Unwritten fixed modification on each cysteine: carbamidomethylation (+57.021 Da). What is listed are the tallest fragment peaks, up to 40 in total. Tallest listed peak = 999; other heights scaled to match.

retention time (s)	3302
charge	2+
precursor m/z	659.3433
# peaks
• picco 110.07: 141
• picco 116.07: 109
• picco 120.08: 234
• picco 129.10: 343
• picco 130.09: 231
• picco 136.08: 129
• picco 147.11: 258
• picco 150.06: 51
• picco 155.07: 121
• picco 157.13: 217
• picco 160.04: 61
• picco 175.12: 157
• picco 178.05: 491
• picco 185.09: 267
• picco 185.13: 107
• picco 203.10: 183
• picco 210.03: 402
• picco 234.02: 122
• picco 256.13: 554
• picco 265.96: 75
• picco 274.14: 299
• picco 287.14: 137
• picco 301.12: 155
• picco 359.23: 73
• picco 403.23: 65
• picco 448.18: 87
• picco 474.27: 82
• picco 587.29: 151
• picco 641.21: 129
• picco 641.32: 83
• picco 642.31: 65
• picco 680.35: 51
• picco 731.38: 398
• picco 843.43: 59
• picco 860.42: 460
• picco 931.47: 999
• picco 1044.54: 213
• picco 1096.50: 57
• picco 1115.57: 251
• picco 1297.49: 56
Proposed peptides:
1) TTAIAEAWARLD [almost certain]
Mods: none; Chemical formula: C58H92N16O19; Precursor mass error: -0.3 ppm; Share of listed intensity explained: 52%; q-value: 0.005; Stretches of unproven order: A7-W8, R10-D12
Fragment assignments: y8 931.47, b3-H2O 256.13, y7 860.42, y6 731.38, b3 274.14, b2-H2O 185.09, y10 1115.57, internal-AI-CO 157.13, y9 1044.54, b2 203.10, b6 587.29, internal-AI 185.13, y4 474.27, y3 403.23

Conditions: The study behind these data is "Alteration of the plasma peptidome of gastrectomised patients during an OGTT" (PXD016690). Organism: Homo sapiens. Recorded for this sample: material: blood plasma; extract: acetonitrile precipitation and HLB solid-phase extraction (peptides). The peptides were measured without protease digestion. Mass spectrometer used: Q Exactive.